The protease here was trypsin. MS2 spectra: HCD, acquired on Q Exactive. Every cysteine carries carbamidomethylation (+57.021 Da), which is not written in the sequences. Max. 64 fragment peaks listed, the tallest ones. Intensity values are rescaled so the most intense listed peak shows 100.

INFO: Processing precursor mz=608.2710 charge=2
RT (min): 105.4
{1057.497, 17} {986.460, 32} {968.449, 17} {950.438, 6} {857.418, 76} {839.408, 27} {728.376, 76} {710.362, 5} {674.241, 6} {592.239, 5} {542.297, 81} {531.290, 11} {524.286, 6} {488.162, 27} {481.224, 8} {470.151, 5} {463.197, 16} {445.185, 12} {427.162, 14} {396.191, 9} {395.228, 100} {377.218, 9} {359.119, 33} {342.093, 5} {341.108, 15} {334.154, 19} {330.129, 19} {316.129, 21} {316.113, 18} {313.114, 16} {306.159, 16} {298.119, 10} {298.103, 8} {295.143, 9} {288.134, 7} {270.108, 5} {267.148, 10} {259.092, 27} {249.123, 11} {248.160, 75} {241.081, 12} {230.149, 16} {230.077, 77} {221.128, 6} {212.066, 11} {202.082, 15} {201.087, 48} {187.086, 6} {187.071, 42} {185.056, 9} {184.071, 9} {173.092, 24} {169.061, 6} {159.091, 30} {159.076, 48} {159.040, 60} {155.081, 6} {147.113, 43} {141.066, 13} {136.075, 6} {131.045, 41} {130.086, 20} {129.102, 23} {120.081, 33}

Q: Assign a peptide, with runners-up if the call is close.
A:
1) (carb)-DAEEWFFTK (high)

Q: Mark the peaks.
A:
F immonium: 120.08
y1-H2O: 129.10
y1-NH3: 130.09
a1: 131.05
y1: 147.11
b1: 159.04
W immonium: 159.09
int AE-CO: 173.09
int AE: 201.09
a2: 202.08
b2-H2O: 212.07
int FT-CO: 221.13
b2: 230.08
y2-H2O: 230.15
int EE-H2O: 241.08
y2: 248.16
int FT: 249.12
int EE: 259.09
int FF-CO: 267.15
int EW-CO: 288.13
int FF: 295.14
int EW-H2O: 298.12
int WF-CO: 306.16
int EW: 316.13
int AEE: 330.13
int WF: 334.15
b3-H2O: 341.11
b3: 359.12
y3-H2O: 377.22
y3: 395.23
int FFT: 396.19
int EWF-H2O: 445.19
int EWF: 463.20
b4-H2O: 470.15
int WFF: 481.22
b4: 488.16
y4-H2O: 524.29
y4: 542.30
int EEWF: 592.24
b5: 674.24
y5-H2O: 710.36
y5: 728.38
y6-H2O: 839.41
y6: 857.42
y7-H2O: 968.45
y7: 986.46
y8: 1057.50

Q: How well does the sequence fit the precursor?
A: From the calculated m/z, 608.2695, an error of +2.5 ppm follows.